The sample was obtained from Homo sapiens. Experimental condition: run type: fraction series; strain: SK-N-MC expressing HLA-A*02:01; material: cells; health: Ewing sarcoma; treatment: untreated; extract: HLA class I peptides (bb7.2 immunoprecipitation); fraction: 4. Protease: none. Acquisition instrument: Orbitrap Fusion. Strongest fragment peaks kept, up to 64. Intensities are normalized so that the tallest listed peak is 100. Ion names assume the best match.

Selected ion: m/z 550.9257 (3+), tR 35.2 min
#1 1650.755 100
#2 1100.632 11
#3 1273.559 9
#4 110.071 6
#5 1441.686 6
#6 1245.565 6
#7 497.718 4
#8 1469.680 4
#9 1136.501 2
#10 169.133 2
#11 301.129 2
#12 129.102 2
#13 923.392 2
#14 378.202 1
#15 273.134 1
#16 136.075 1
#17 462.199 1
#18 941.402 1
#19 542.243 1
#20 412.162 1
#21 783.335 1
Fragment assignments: [(378.20, "y3+ +PVY"), (497.72, "y9++"), (301.13, "b2+ +HY"), (1136.50, "b10+"), (1273.56, "b11+ +H"), (1469.68, "b13+ +PV"), (412.16, "b3-H2O+"), (273.13, "a2+"), (1245.57, "a11+"), (1441.69, "a13+"), (1650.76, "precursor+"), (110.07, "immonium H"), (136.08, "immonium Y")]
Proposed sequence: HYEKVSGDYGHPVY 90%
Modifications: none | Calculated mass: 1649.7474 Da | Error: +4.7 ppm | Matched intensity: 87% | Cleavages seen: 5 of 13 | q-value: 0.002 | Neutral mass: 1649.755 Da | Residues the ladder does not order: H1-Y2, E3-V5, S6-G10, P12-V13